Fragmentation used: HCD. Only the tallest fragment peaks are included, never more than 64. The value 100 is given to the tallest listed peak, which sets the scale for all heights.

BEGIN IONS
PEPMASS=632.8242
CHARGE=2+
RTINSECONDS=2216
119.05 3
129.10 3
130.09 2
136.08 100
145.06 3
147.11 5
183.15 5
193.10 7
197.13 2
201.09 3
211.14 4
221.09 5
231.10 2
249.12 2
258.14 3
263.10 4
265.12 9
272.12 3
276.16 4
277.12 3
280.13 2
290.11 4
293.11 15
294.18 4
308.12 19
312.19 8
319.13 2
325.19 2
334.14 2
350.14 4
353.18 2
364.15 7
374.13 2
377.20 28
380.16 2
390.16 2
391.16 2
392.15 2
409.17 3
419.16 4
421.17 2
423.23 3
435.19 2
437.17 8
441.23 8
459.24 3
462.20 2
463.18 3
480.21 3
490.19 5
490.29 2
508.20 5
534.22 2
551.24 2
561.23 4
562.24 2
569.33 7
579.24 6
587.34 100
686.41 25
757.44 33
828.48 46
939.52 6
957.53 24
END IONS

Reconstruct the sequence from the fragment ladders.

The precursor ion (m/z 632.8242, charge 2+) has a neutral mass of 1263.634 Da.

Beginning at water plus a proton (19.018), read the y ions from the C-terminus:
y1 147.11: +128.09 = K
y2 276.16: +129.05 = E
y3 377.20: +101.04 = T
y4 490.29: +113.09 = L/I
y5 587.34: +97.05 = P
y6 686.41: +99.07 = V
y7 757.44: +71.03 = A
y8 828.48: +71.04 = A
y9 957.53: +129.05 = E
Final y -> MH+: 307.11 = a gap consistent with C(+57.02) + F

For the b series, read from the N-terminus and start from a proton (1.007):
b2 145.06: +144.05 = a gap consistent with G + S
b3 308.12: +163.06 = Y
b4 437.17: +129.05 = E
b5 508.20: +71.03 = A
b6 579.24: +71.04 = A

Putting the steps together: <144.05>YEAAVPLTEK. This is not a full sequence. L stands for leucine or isoleucine, which have the same mass.

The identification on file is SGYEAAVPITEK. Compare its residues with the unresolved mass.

144.05 = SG (calculated 144.053)
The whole peptide comes to 1263.635 Da, against 1263.634 measured.

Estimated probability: 99%
Identified fragments: 587.34 is y5 | 136.08 is imm(Y) | 828.48 is y8 | 757.44 is y7 | 377.20 is y3 | 686.41 is y6 | 957.53 is y9 | 308.12 is b3 | 293.11 is internal YE | 265.12 is internal YE-CO | 437.17 is b4 | 441.23 is internal PITE | 312.19 is internal PIT | 569.33 is y5-H2O | 364.15 is internal YEA | 193.10 is internal GY-CO | 579.24 is b6 | 939.52 is y9-H2O | 183.15 is internal PI-CO | 147.11 is y1 | 221.09 is internal GY | 508.20 is b5 | 490.19 is b5-H2O | 419.16 is b4-H2O | 561.23 is b6-H2O | 211.14 is internal PI | 294.18 is internal PIT-H2O | 276.16 is y2 | 350.14 is internal GYE | 290.11 is b3-H2O | 129.10 is y1-H2O | 409.17 is a4 | 145.06 is b2 | 258.14 is y2-H2O | 272.12 is internal EAA | 201.09 is internal EA | 480.21 is a5 | 490.29 is y4 | 551.24 is a6 | 421.17 is internal GYEA | 435.19 is internal YEAA | 231.10 is internal TE | 197.13 is internal VP | 280.13 is a3 | 130.09 is y1-NH3